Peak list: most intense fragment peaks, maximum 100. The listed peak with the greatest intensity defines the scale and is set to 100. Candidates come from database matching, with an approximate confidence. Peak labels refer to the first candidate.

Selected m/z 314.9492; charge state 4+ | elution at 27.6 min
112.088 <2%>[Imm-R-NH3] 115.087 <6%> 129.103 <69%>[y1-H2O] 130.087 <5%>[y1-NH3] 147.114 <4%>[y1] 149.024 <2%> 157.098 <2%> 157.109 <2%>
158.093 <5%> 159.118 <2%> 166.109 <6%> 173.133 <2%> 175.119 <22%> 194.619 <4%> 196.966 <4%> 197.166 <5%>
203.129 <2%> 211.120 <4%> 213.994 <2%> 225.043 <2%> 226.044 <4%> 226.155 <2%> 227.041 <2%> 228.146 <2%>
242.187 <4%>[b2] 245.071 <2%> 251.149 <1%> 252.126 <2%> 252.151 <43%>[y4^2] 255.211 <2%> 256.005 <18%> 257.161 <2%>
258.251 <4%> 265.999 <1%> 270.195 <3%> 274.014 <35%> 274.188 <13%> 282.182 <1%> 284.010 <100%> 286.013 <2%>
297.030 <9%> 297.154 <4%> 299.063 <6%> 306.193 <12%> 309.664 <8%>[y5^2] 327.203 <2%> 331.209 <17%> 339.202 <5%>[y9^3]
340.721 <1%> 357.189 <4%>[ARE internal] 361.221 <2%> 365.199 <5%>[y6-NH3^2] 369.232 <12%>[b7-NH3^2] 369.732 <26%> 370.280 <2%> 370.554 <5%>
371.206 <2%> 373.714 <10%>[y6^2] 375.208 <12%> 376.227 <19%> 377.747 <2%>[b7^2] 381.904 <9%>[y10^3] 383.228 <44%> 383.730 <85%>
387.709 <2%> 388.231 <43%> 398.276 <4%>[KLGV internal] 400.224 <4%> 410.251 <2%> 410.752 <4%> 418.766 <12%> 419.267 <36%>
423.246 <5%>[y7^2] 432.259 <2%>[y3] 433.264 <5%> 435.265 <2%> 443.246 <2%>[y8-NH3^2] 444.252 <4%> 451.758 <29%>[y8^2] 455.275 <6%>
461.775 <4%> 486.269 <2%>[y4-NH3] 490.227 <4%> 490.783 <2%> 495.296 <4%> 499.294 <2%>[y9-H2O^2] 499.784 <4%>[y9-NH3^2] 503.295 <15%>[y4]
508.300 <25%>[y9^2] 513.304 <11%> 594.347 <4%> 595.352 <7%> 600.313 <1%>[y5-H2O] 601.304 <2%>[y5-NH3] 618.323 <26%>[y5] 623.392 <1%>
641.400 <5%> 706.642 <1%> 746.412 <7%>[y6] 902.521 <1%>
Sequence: LKLGVKDAREK (confidence 99%)
Molecular formula: C55H101N17O16; Monoisotopic mass: 1255.7612 Da; Matched intensity: 31%; Protein's organism: Homo sapiens

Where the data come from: The material is from Homo sapiens. Cleaved with trypsin. Fragmentation was done with HCD.